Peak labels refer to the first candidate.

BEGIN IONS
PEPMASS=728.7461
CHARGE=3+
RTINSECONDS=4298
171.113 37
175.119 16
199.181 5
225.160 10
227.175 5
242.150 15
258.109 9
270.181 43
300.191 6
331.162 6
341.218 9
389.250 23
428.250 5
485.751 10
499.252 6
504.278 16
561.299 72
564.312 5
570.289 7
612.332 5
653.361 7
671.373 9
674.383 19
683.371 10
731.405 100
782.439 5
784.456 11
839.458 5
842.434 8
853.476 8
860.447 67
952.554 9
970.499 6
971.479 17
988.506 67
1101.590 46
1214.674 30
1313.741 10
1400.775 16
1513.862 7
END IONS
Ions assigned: y7 at 731.405; y5 at 561.299; y9 at 988.506; y8 at 860.447; y10 at 1101.590; b3 at 270.181; b2 at 171.113; y11 at 1214.674; y3 at 389.250; y6 at 674.383; y9-NH3 at 971.479; y13 at 1400.775; y1 at 175.119; y4 at 504.278; internal LQ at 242.150; b9 at 784.456; y9-H2O++ at 485.751; y12 at 1313.741; b4 at 341.218; b8 at 671.373; b11-H2O at 952.554; internal QE at 258.109; y8-H2O at 842.434; b10-H2O at 853.476; y14 at 1513.862; b8-H2O at 653.361; internal LSV at 300.191; internal ASTA at 331.162; y9-H2O at 970.499; internal LL-CO at 199.181; b5 at 428.250; internal LL at 227.175
Proposed peptide: GIVASTAALSVLLQEGIGDTIR (confidence 0.99)
Modified residues: none
Chemical formula: C95H166N26O32
Backbone bonds with an ion: 17 of 21
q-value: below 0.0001
From protein: 4-hydroxy-3-methylbut-2-en-1-yl diphosphate synthase (flavodoxin) (ispG, Q0K962)
Residues: 254-275

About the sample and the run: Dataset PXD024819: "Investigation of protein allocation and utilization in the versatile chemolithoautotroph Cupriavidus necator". The sample was prepared from Cupriavidus necator H16. Experimental condition: strain: H16 (DSM 428); genome: GCA_000009285.2; material: whole cells; setting: chemostat steady state; medium: minimal medium, ammonium limitation (fructose carbon source); dilution rate: 0.25 per hour. Protein digestion was performed with trypsin. MS2 spectra: HCD, acquired on Q Exactive HF.